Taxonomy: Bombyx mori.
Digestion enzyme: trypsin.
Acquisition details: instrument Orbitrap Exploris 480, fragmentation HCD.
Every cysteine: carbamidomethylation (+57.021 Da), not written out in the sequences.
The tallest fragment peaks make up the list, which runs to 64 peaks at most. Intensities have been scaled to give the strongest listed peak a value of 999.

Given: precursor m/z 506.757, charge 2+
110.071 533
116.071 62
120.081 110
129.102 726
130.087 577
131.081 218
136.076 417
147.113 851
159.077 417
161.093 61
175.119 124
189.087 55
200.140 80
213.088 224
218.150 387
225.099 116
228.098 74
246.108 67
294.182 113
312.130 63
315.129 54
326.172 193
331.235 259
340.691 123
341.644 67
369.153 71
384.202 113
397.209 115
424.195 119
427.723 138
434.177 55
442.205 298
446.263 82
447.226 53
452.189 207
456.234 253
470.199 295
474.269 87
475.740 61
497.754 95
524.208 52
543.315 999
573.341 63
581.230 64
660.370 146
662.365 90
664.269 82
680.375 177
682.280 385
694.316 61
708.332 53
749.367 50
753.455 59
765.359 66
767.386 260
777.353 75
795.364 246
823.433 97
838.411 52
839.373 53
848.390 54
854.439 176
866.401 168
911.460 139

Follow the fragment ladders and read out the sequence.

Given a precursor m/z of 506.757 and a charge of 2+, the neutral mass equals 1011.499 Da.

y series (read from the C-terminus; start 19.018, water plus a proton):
y1 147.113: +128.095 = K
y2 218.150: +71.037 = A
y3 331.235: +113.085 = L/I
y4 446.263: +115.028 = D
y5 543.315: +97.052 = P
y6 680.375: +137.060 = H
y8 854.439: +174.064 = tentatively S + S
y9 911.460: +57.021 = G
Intact peptide (MH+) less the final y ion: 101.05 = T

Take a proton (1.007) as the start and read the b series from the N-terminus:
b2 159.077: +158.070 = a gap that could be A + S, or G + T
b3 246.108: +87.031 = S
b5 470.199: +224.091 = a gap that could be H + S
b7 682.280: +212.081 = a gap that could be D + P
b8 795.364: +113.084 = L/I
b9 866.401: +71.037 = A
From the last b ion up to MH+ less water: 128.10 = K

Joining the ladders at b 246.108 and y 680.375: 87.03 = S

Answer: the peptide is TGSSHPDIAK, with calculated mass 1011.499 Da. Caveat: nothing in these steps tells L from I.

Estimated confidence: 0.99
Assignments:
- y5, 543.315
- y1, 147.113
- y1-H2O, 129.102
- y1-NH3, 130.087
- immonium H, 110.071
- b2, 159.077
- y2, 218.150
- b7, 682.280
- a5, 442.205
- b5, 470.199
- y3, 331.235
- y9^2+, 456.234
- b8, 795.364
- internal-PD, 213.088
- a2, 131.081
- b5-H2O, 452.189
- internal-PDI, 326.172
- y6, 680.375
- y8, 854.439
- b9, 866.401
- y9, 911.460
- y8^2+, 427.723
- y6^2+, 340.691
- internal-SH, 225.099
- internal-PDIA, 397.209
- p-H2O^2+, 497.754
- y6-H2O, 662.365
- b7-H2O, 664.269
- y4, 446.263
- y2-H2O, 200.140
- b8-H2O, 777.353
- b3-H2O, 228.098
- internal-GSSH, 369.153
- b3, 246.108
- b7^2+, 341.644
- internal-SSH, 312.130
- b4-H2O, 315.129
- b9-H2O, 848.390
- y9-H2O^2+, 447.226
- a9, 838.411